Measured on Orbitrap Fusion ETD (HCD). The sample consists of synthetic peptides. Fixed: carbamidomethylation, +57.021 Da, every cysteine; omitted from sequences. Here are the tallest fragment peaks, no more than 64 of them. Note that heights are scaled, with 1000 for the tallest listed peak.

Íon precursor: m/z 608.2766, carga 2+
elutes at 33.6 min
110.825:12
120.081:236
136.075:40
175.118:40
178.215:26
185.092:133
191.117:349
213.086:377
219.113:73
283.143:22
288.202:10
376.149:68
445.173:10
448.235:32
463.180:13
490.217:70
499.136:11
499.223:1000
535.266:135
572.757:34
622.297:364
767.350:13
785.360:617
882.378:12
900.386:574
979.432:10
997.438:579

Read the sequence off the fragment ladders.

The precursor m/z of 608.2766 at charge 2+ translates to a neutral mass of 1214.539 Da.

Series: y; read from: C-terminus; start: water plus a proton (19.018):
y1 175.118: +156.100 = R
y2 288.202: +113.084 = L/I
y3 448.235: +160.033 = C(+57.02)
y4 535.266: +87.031 = S
y5 622.297: +87.031 = S
y6 785.360: +163.063 = Y
y7 900.386: +115.026 = D
y8 997.438: +97.052 = P
Subtract the last y ion from the whole peptide (MH+): 218.11 = tentatively A + F, order unknown

That gives (218.11 Da)PDYSSCLR; these steps do not settle the rest. Read L as L or I.

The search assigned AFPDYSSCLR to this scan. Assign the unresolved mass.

218.11 = AF (calculated 218.106)
Its calculated mass is 1214.539 Da, and the precursor gives 1214.539.

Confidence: confident
Labelled peaks: 175.118 y1, 288.202 y2, 448.235 y3, 535.266 y4, 622.297 y5, 785.360 y6, 900.386 y7, 997.438 y8, 499.223 y8 2+, 572.757 y9 2+, 219.113 b2, 767.350 y6-H2O, 882.378 y7-H2O, 979.432 y8-H2O, 490.217 y8-H2O 2+, 191.117 a2, 185.092 int. PD-CO, 213.086 int. PD, 376.149 int. PDY, 463.180 int. PDYS, 120.081 Imm-F, 136.075 Imm-Y